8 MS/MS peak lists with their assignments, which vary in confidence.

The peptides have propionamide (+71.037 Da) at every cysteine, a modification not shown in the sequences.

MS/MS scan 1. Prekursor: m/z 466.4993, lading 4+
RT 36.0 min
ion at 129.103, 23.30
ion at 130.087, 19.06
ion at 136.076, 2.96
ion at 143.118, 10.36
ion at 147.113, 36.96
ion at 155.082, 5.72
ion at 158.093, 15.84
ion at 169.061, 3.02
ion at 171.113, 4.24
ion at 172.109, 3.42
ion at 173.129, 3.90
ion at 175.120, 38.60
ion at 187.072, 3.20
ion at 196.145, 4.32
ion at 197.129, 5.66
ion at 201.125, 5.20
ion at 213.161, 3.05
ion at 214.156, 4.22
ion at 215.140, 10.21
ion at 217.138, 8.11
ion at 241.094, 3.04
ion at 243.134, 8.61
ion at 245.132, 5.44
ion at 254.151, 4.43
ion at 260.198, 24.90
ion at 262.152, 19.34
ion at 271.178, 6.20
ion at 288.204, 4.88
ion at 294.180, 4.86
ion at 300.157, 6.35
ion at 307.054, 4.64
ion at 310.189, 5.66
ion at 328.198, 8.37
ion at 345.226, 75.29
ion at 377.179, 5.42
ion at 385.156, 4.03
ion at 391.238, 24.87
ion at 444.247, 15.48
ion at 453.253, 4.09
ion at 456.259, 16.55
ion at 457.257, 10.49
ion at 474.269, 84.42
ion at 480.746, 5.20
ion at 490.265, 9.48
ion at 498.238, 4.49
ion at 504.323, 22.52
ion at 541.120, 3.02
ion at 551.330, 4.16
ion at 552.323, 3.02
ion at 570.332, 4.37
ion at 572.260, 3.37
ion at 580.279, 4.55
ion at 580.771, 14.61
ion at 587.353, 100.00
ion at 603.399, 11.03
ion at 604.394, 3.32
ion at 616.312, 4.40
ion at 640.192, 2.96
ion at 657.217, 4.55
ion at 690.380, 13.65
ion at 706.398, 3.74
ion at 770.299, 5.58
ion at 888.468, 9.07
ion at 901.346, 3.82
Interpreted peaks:
175.12  y1 +R
345.23  y3 +LG
474.27  y4 +E
587.35  y5 +I
294.18  y5(2+)
158.09  y1-17
328.20  y3-17
456.26  y4-18
570.33  y5-17
300.16  b6-17(2+)
580.28  b11-18(2+)
580.77  b11-17(2+)
143.12  AV-28 internal
171.11  AV internal
213.16  VI internal
215.14  IE-28 internal
243.13  IE internal
Candidates, best first: {"KTESAVSQMQSVIELGR": 0.75, "KTESAVSQMQSVIEGLR": 0.15}

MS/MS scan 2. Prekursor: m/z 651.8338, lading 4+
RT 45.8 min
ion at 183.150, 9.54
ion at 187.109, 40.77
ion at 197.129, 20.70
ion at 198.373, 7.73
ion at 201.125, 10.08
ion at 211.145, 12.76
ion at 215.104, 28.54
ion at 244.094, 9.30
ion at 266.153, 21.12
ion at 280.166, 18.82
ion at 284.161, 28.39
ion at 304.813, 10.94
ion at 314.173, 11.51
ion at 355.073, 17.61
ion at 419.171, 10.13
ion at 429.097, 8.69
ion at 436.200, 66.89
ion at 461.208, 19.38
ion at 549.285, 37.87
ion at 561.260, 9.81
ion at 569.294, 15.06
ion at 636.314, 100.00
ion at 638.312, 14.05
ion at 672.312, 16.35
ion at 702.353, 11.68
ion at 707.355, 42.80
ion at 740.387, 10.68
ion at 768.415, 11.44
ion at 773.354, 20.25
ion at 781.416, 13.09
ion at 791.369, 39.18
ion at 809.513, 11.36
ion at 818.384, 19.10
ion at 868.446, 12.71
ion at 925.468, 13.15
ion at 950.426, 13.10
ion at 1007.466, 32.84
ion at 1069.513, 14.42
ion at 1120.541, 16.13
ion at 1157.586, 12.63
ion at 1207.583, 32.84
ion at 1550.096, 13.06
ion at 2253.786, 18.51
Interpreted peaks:
436.20  y3 +SCR
549.29  y4 +I
636.31  y5 +S
707.36  y6 +A
1007.47  y9 +GDQ
1120.54  y10 +L
1207.58  y11 +S
702.35  y13(2+) +PV
215.10  b2 +DV
314.17  b3 +V
461.21  b4 +M(+15.99)
791.37  b7 +TQT
419.17  y3-17
818.38  y7-17
672.31  b6-18
773.35  b7-18
187.11  a2
183.15  PL-28 internal
197.13  PV internal
201.13  LS internal
211.15  PL internal
244.09  DQ internal
266.15  PVS-18 internal
284.16  PVS internal
569.29  PVSLGD internal
Candidates, best first: {"DVVM(+15.99)TQTPLSLPVSLGDQASISCR": 0.99}
Modifications: oxidation on M4
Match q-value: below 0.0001

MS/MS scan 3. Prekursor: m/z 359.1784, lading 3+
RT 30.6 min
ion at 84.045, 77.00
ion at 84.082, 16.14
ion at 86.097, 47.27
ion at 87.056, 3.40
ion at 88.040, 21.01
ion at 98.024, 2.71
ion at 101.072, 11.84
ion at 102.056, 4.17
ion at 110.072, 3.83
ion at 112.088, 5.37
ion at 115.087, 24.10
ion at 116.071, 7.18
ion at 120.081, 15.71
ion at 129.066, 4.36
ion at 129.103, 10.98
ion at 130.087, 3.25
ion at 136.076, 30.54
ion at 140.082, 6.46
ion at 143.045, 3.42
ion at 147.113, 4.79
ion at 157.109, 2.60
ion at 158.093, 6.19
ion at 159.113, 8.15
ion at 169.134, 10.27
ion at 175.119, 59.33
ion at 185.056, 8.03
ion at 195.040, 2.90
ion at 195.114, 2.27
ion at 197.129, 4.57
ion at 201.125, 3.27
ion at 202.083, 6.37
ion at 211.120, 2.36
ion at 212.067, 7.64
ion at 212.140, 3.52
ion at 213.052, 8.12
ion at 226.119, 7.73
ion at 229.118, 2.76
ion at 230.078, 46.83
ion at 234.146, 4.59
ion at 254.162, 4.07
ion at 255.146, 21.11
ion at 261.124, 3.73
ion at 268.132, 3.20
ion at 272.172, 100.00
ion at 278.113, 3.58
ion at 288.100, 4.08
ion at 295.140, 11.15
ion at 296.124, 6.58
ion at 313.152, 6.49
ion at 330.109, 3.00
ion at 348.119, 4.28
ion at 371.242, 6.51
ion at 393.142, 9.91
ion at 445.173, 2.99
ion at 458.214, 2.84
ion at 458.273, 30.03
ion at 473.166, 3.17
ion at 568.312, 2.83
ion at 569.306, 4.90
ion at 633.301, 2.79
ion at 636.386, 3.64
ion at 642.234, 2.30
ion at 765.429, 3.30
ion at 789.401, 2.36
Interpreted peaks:
175.12  y1 +R
272.17  y2 +P
371.24  y3 +V
458.27  y4 +S
230.08  b2 +DN
393.14  b3 +Y
157.11  y1-18
158.09  y1-17
254.16  y2-18
255.15  y2-17
569.31  y5-17
212.07  b2-18
213.05  b2-17
473.17  b4-17
88.04  a1
202.08  a2
169.13  VP-28 internal
197.13  VP internal
226.12  PQ internal
261.12  YP internal
278.11  NY internal
295.14  PQS-18 internal
313.15  PQS internal
84.05  immonium Q-17
87.06  immonium N
101.07  immonium Q
112.09  immonium R-17
136.08  immonium Y
Candidates, best first: {"DNYPQSVPR": 0.99}
Modifications: none
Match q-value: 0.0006

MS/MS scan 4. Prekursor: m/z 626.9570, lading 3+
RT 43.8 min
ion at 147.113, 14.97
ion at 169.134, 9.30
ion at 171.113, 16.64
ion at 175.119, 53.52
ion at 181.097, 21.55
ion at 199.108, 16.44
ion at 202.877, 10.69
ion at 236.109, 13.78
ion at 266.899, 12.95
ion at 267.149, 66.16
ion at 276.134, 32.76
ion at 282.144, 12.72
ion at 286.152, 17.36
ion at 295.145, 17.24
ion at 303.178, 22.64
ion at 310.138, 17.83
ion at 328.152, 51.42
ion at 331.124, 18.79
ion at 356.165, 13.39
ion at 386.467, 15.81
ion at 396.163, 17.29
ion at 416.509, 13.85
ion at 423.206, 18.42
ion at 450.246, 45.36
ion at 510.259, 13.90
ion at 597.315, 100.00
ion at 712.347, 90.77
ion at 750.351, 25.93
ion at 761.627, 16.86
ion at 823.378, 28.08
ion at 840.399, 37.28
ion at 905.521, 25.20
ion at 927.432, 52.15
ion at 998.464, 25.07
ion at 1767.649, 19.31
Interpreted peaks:
175.12  y1 +R
303.18  y2 +Q
450.25  y3 +F
597.32  y4 +F
712.35  y5 +D
840.40  y6 +Q
927.43  y7 +S
998.46  y8 +A
295.15  b2 +FF
423.21  b3 +Q
750.35  b6 +PTE
286.15  y2-17
823.38  y6-17
267.15  a2
171.11  PT-28 internal
181.10  PT-18 internal
199.11  PT internal
276.13  FQ internal
310.14  PTE-18 internal
328.15  PTE internal
331.12  SQD internal
Candidates, best first: {"FFQPTEMASQDFFQR": 0.99}
Modifications: none
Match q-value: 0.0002

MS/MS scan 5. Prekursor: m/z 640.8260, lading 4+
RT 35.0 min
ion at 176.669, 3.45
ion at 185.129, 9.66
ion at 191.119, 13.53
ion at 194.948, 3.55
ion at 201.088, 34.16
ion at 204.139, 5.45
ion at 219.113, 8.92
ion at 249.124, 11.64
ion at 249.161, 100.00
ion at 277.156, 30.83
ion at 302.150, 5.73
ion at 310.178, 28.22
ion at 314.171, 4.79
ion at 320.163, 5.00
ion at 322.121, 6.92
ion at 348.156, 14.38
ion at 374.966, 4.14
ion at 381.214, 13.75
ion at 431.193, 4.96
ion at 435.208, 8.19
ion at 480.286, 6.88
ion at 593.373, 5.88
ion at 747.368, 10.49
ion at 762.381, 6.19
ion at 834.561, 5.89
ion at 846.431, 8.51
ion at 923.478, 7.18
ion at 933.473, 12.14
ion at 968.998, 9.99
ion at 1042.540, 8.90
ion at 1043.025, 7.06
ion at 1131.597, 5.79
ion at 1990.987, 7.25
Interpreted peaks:
310.18  y2 +YK
381.21  y3 +A
480.29  y4 +V
593.37  y5 +L
923.48  y8 +ENS
933.47  y17(2+)
969.00  y18(2+) +A
1042.54  y19(2+) +F
277.16  b2 +YL
249.16  a2
185.13  LA internal
191.12  FA-28 internal
201.09  AE internal
219.11  FA internal
302.15  FAT-18 internal
314.17  LAE internal
320.16  FAT internal
348.16  AEF internal
Candidates, best first: {"YLAEFATGNDRKEAAENSLVAYK": 0.90}
Modifications: none
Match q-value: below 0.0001

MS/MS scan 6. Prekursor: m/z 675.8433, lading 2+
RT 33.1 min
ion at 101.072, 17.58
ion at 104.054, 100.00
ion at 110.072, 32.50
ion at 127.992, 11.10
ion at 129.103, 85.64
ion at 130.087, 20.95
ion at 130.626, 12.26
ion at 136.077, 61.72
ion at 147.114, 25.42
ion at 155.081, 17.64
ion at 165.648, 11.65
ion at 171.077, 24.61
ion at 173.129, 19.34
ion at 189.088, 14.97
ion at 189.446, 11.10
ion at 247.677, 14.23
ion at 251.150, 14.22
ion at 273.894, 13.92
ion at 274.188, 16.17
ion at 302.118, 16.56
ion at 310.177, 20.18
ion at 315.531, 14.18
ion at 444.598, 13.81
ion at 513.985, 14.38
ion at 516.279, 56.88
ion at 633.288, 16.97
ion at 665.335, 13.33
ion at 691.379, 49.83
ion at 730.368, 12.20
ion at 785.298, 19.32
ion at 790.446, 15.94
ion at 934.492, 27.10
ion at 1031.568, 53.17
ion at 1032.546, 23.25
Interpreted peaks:
147.11  y1 +K
310.18  y2 +Y
691.38  y6
790.45  y7 +V
934.49  y9 +GS
1031.57  y10 +P
516.28  y10(2+)
189.09  b2 +ST
129.10  y1-18
130.09  y1-17
171.08  b2-18
302.12  b3-18
155.08  PG internal
101.07  immonium Q
104.05  immonium M
136.08  immonium Y
Candidates, best first: {"STMPGSVGPQVYK": 0.99}
Modifications: none
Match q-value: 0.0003

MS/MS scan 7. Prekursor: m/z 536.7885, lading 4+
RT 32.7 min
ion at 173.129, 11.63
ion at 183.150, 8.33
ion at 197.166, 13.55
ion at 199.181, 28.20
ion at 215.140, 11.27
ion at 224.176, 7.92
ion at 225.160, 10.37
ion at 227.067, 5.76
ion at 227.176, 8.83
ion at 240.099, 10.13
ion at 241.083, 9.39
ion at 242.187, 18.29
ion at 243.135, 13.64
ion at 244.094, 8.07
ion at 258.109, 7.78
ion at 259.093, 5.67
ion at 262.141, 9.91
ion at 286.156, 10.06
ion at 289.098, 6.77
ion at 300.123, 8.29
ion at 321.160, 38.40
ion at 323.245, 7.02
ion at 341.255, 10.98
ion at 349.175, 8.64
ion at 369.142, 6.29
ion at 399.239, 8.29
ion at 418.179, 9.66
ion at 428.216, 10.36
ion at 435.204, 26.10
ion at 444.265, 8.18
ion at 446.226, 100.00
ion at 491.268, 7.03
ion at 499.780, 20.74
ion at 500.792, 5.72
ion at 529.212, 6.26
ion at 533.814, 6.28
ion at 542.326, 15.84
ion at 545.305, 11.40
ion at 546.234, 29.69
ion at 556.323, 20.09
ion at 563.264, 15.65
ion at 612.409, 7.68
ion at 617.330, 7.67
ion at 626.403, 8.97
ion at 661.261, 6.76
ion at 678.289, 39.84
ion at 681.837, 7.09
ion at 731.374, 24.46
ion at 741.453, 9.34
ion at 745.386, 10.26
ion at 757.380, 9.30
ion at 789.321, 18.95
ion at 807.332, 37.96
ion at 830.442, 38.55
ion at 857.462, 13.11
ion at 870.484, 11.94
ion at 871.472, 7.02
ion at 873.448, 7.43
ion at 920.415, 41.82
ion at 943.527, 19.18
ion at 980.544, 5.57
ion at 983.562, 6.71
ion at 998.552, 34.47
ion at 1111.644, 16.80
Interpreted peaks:
321.16  y2 +CK
435.20  y3 +N
563.26  y4 +Q
678.29  y5 +D
807.33  y6 +E
920.42  y7 +L
242.19  b2 +LK
612.41  b5 +KLE
741.45  b6 +E
998.55  b8 +EQ
499.78  b8(2+)
1111.64  b9 +I
556.32  b9(2+)
418.18  y3-17
546.23  y4-17
661.26  y5-17
789.32  y6-18
224.18  b2-18
225.16  b2-17
980.54  b8-18
491.27  b8-17(2+)
199.18  II-28 internal
215.14  LE-28 internal
227.18  II internal
240.10  EQ-18 internal
241.08  EE-18 internal
243.14  LE internal
244.09  DQ internal
258.11  EQ internal
259.09  EE internal
289.10  NC internal
Candidates, best first: {"LKKLEEEQIILEDQNCK": 0.99}
Modifications: only the fixed ones
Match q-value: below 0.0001

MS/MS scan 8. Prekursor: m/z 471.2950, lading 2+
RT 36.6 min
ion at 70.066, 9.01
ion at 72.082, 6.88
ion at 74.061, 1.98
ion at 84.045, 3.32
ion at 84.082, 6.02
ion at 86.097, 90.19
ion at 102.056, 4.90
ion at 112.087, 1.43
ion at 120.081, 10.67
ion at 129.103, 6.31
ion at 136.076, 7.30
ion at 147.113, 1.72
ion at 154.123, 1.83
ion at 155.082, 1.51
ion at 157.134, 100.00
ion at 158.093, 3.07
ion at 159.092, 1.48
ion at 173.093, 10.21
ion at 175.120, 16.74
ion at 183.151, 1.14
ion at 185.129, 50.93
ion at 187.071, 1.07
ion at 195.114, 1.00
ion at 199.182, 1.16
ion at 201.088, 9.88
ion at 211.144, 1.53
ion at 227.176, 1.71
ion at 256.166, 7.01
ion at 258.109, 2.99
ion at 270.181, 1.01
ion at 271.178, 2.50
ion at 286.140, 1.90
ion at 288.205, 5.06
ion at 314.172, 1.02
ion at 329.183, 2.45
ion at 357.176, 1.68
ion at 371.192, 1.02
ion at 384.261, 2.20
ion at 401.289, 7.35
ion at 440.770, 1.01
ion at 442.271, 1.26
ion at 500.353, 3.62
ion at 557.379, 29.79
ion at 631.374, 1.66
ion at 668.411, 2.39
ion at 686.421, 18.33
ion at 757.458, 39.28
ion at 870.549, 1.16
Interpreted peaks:
175.12  y1 +R
288.21  y2 +L
401.29  y3 +L
500.35  y4 +V
557.38  y5 +G
686.42  y6 +E
757.46  y7 +A
870.55  y8 +L
185.13  b2 +AL
256.17  b3 +A
158.09  y1-17
271.18  y2-17
384.26  y3-17
668.41  y6-18
157.13  a2
173.09  AE-28 internal
187.07  EG internal
199.18  LL-28 internal
201.09  AE internal
227.18  LL internal
258.11  AEG internal
270.18  GVL internal
286.14  EGV internal
314.17  LAE internal
357.18  AEGV internal
371.19  LAEG internal
72.08  immonium V
84.05  immonium E-18
86.10  immonium L/I
102.06  immonium E
112.09  immonium R-17
Candidates, best first: {"ALAEGVLLR": 0.99}
Modifications: none
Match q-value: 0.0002

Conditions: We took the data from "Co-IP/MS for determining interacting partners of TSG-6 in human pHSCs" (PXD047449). Species: Homo sapiens. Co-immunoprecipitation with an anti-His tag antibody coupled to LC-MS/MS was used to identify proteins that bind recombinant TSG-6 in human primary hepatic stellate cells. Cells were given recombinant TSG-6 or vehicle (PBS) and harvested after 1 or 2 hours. Sample conditions: material: primary hepatic stellate cells; treatment: recombinant His-tagged TSG-6; time: 2 h; extract: anti-His tag co-immunoprecipitation. Enzyme: trypsin. The instrument was Orbitrap Fusion, and the fragmentation method was HCD.